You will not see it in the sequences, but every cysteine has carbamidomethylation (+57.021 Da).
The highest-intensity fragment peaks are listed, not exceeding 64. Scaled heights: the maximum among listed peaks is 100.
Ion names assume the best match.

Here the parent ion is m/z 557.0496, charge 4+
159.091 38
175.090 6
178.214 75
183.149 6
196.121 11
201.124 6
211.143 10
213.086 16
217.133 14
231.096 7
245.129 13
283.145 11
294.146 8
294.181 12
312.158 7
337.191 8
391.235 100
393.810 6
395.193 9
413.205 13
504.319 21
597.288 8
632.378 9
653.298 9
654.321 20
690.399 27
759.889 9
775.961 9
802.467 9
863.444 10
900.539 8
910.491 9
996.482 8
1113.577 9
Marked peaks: 159.09 (Imm-W), 183.15 (internal PL-CO), 196.12 (y3 2+), 201.12 (internal TV), 211.14 (internal PL), 213.09 (b2-H2O), 217.13 (internal PF-CO), 231.10 (b2), 245.13 (internal PF), 294.18 (y2), 312.16 (b3-H2O), 337.19 (y5-NH3 2+), 391.24 (y3), 413.21 (b4-H2O), 504.32 (y4), 654.32 (b11-H2O 2+), 690.40 (y5), 759.89 (b13-NH3 2+), 900.54 (y7), 1113.58 (b9)
Suggested sequence: ETVTK[+114.0429]GFVHPDPLWIPFK (90%)
Modified residues: a diglycine remnant of ubiquitin on K5
Monoisotopic mass: 2224.1681 Da
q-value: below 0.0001
Taxon: Homo sapiens
Observed mass: 2224.169 Da
Order not fixed by the main ion series: E1-T2, V3-H9, P10-D11, P12-L13, F17-K18

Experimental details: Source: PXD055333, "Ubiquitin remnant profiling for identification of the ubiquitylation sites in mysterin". In terms of species, the sample is from Homo sapiens. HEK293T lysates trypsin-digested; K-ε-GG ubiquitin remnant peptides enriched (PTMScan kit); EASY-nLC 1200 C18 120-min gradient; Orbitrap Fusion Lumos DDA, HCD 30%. Recorded for this sample: strain: HEK293T; material: cells; genotype: mysterin RING finger mutant (H4014N) overexpression; extract: K-ε-GG ubiquitin remnant peptide enrichment. Enzymatic digestion was performed using trypsin. Instrument and fragmentation method: Orbitrap Fusion Lumos, HCD.